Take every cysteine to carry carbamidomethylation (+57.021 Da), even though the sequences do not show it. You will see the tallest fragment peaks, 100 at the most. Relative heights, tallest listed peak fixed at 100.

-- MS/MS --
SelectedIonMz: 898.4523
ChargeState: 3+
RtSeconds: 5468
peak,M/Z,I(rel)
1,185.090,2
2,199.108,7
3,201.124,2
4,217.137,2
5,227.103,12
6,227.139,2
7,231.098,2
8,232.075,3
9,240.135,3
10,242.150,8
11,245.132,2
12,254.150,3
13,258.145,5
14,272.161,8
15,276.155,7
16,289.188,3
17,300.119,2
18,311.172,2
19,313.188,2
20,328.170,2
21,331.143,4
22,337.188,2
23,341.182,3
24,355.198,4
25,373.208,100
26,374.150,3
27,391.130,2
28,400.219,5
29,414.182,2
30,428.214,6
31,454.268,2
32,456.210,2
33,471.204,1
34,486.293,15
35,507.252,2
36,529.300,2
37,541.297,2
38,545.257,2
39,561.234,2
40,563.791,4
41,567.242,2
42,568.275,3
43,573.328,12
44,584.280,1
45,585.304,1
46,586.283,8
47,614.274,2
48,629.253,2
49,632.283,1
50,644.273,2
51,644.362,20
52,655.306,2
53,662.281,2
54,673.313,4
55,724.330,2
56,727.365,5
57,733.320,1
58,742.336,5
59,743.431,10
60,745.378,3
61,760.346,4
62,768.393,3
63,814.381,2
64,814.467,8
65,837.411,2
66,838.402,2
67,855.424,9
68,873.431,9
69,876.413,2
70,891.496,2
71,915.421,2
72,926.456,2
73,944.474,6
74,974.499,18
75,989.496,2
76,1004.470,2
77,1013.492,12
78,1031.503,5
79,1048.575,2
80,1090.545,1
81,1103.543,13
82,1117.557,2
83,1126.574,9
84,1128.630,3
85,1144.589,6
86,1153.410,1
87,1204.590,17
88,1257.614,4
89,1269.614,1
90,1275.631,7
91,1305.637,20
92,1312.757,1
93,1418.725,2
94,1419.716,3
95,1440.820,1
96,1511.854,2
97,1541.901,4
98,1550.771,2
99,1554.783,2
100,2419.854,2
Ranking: {"SALQN(+0.98)ASSIASLMLTTECAVASIPEK": "90%"}
Elemental formula: C113H193N29O42S2; Precursor mass error: +1.9 ppm; Intensity explained: 78%; Bond coverage: 21 of 25; Protein match: Chaperonin GroEL (groL, A0A0B7GQ81); Position in protein: 502-527; Order taken from the database: S1-L3, N5-A6, E25-K26
What each peak is: y2 (276.155) | y3 (373.208) | y4 (486.293) | y5 (573.328) | y6 (644.362) | y7 (743.431) | y8 (814.467) | y9 (974.499) | y10 (1103.543) | y11 (1204.590) | y12 (1305.637) | y13 (1418.725) | b3 (272.161) | b4 (400.219) | b6 (586.283) | b7 (673.313) | b8 (760.346) | b9 (873.431) | b10 (944.474) | b11 (1031.503) | b12 (1144.589) | b13 (1275.631) | y2-H2O (258.145) | y3-H2O (355.198) | b3-H2O (254.150) | b6-H2O (568.275) | b7-H2O (655.306) | b8-H2O (742.336) | b9-H2O (855.424) | b10-H2O (926.456) | b11-H2O (1013.492) | b12-H2O (1126.574) | b13-H2O (1257.614) | internal-PE-CO (199.108) | internal-SI (201.124) | internal-LM-CO (217.137) | internal-PE (227.103) | internal-TE (231.098) | internal-CA (232.075) | internal-LQ (242.150) | internal-LM (245.132) | internal-ALQ (313.188) | internal-CAV (331.143) | internal-TEC (391.130) | internal-ALQN(+0.98) (428.214)

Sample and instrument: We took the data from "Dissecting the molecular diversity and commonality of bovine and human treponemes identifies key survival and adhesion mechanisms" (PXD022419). Digestion was done with trypsin. Instrument used: Q Exactive.